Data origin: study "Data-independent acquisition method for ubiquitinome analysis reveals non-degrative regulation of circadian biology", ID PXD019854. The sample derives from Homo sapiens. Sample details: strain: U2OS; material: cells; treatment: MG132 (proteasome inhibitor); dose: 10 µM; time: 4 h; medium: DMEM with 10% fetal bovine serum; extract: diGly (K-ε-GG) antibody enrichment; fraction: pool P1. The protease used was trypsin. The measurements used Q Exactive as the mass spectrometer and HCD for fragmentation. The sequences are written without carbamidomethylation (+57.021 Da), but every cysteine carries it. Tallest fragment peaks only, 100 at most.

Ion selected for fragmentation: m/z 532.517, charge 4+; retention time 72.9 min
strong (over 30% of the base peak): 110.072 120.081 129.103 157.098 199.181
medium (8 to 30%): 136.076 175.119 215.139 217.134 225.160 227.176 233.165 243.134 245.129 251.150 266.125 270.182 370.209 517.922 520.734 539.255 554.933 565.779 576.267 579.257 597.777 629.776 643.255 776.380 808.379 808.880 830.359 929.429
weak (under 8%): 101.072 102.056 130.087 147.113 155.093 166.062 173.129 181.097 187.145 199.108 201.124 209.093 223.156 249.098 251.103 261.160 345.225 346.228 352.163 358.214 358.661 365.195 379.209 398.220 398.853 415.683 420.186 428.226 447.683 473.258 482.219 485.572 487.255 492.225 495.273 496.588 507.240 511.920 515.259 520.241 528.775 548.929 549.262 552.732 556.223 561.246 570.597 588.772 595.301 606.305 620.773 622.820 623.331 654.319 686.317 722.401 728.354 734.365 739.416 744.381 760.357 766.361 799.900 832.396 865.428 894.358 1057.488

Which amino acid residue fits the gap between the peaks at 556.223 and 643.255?
The interval measures 87.032 and matches serine (S), residue mass 87.032.

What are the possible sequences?
GVLLEPFIHQVGGHSSM[+15.9949]M[+15.9949]R, confident

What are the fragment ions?
ion	m/z
immonium Q	101.072
immonium E	102.056
immonium H	110.072
immonium F	120.081
a2	129.103
b2	157.098
y1	175.119
b3	270.182
internal PFI	358.214
internal HQV	365.195
internal IHQ	379.209
internal FIH	398.220
y8-CH4SO^2	415.683
y11^3	420.186
y8^2	447.683
internal LEPF	487.255
y4-CH4SO	492.225
internal PFIH	495.273
y14^3	539.255
y10-NH3^2	552.732
y4	556.223
y10^2	561.246
y5-CH4SO	579.257
y11-CH4SO^2	597.777
y11-H2O^2	620.773
internal PFIHQ	623.331
y11^2	629.776
y5	643.255
y12-CH4SO^2	654.319
y12^2	686.317
internal PFIHQV	722.401
y14-CH4SO^2	776.380
y14^2	808.379
y14^2 isotope	808.880
y8-CH4SO	830.359
y8	894.358
y9-CH4SO	929.429
y10-CH4SO	1057.488

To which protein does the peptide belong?
Inositol hexakisphosphate kinase 1 (IP6K1, Q92551), residues 23 to 41.

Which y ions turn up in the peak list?
y1, y4, y5, y8, y10, y11, y12 and y14.

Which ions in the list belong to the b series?
b2 and b3.

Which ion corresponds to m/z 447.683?
The peak at m/z 447.683 is assigned to y8^2, which represents the last 8 residues (GGHSSMMR), charge 2+.